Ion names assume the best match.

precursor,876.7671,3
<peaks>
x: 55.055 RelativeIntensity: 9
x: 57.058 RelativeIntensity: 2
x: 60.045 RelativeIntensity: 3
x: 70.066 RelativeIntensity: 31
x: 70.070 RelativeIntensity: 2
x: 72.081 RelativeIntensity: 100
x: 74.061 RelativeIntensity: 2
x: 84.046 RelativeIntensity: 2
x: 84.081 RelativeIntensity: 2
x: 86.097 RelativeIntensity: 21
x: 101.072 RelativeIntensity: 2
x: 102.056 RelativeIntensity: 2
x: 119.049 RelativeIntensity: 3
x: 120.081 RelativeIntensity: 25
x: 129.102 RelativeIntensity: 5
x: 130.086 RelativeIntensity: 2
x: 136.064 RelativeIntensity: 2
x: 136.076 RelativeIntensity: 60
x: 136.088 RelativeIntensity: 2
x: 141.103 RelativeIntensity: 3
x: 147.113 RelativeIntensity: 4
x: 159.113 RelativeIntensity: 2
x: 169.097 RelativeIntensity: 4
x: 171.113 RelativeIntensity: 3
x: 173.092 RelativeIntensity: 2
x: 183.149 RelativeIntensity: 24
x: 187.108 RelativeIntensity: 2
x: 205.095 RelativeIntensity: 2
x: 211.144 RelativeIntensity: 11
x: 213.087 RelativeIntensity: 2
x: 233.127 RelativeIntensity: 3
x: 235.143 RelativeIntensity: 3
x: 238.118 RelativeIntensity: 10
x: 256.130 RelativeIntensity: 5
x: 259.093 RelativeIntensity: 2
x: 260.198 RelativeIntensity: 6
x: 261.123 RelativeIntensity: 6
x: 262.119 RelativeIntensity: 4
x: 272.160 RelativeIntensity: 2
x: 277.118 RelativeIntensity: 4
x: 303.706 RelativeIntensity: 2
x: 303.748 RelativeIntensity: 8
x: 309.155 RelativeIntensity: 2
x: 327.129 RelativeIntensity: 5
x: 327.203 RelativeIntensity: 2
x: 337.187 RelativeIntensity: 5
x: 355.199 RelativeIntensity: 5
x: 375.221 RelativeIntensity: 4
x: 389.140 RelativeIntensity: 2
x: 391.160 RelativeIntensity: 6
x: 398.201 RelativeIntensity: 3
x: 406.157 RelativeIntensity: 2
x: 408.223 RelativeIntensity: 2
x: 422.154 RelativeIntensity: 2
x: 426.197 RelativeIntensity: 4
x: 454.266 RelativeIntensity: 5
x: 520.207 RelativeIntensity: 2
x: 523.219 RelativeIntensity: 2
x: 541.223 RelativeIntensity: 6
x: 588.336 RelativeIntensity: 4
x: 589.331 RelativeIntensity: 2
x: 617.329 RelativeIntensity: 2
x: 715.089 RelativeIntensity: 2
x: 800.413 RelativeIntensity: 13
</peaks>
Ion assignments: 147.113 y1 +K, 74.061 y1++, 260.198 y2 +L, 375.221 y3 +D, 588.336 y5 +NV, 800.413 y7 +PD, 262.119 b3 +GGF, 391.160 b4 +E, 520.207 b5 +E, 129.102 y1-H2O, 130.086 y1-NH3, 141.103 internal-AP-CO, 159.113 internal-SV-CO, 169.097 internal-AP, 173.092 internal-TA, 183.149 internal-PI-CO, 187.108 internal-SV, 211.144 internal-PI, 213.087 internal-PD, 233.127 internal-YP-CO, 238.118 internal-PAS-H2O, 256.130 internal-PAS, 259.093 internal-EE, 261.123 internal-YP, 277.118 internal-FE, 327.129 internal-PDN, 355.199 internal-PASV, 422.154 internal-EEY, 426.197 internal-PDNV, 454.266 internal-PASVV, 541.223 internal-PDNVD, 617.329 internal-PASVVY, 60.045 Imm-S, 70.066 Imm-P, 72.081 Imm-V, 84.046 Imm-E-H2O, 84.081 Imm-K-NH3, 86.097 Imm-L/I, 102.056 Imm-E, 120.081 Imm-F, 136.076 Imm-Y
Match: GGFEEYFTAPASVVYPIPDNVDLK
ID confidence: 60%
Neutral mass: 2627.279 Da

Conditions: The specimen is from Fructobacillus tropaeoli. Experimental condition: strain: CRL 2034; material: cell-free extract; medium: MRSf; time: 24 h growth; extract: size-exclusion chromatography selenium peak fraction, trypsin digest. Digestion of the proteins employed trypsin. Mass spectrometer Q Exactive HF, fragmentation HCD.